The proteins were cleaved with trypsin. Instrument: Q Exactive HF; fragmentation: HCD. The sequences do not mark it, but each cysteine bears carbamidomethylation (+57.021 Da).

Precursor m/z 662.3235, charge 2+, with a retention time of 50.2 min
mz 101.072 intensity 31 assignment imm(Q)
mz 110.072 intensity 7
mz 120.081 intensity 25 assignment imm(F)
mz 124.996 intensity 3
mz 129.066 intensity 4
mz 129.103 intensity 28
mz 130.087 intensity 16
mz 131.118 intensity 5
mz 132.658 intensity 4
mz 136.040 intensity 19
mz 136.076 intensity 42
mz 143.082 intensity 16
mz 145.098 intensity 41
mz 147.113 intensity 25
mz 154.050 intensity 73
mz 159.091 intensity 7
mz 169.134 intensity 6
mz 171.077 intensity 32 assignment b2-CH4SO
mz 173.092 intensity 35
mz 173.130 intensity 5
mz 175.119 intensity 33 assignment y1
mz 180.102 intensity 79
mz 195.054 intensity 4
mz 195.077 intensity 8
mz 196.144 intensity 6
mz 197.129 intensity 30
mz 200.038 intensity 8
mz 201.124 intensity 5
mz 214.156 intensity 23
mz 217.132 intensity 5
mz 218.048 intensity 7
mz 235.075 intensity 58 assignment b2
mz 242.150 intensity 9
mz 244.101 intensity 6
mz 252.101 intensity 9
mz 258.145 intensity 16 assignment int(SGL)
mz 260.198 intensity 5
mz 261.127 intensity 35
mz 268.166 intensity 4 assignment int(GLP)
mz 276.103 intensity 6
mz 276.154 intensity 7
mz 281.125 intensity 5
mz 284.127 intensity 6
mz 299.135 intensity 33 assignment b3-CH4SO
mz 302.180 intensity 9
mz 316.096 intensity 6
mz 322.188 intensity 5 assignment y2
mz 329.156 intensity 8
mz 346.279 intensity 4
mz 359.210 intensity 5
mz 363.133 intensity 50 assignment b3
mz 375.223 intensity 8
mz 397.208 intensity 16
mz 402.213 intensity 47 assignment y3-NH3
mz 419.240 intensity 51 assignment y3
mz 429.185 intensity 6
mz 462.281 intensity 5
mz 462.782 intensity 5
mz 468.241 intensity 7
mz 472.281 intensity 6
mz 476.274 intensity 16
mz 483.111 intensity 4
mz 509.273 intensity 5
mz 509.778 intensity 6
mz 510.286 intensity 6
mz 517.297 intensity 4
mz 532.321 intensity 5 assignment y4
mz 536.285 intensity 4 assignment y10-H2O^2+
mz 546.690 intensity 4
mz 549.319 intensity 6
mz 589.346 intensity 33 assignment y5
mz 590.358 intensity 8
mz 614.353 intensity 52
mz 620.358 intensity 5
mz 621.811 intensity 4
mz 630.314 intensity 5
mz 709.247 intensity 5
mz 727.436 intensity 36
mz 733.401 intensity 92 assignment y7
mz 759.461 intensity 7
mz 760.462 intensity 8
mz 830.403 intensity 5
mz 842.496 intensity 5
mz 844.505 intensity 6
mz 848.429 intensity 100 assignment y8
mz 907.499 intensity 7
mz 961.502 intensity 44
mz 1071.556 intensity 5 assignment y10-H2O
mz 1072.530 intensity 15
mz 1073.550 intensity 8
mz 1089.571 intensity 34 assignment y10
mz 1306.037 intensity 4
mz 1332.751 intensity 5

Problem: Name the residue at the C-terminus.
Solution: Arginine, R.

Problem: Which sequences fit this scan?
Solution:
1. SM[Oxidation]QIDGSGLPFR (confident, 99%)

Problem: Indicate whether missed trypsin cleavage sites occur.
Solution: No missed cleavages.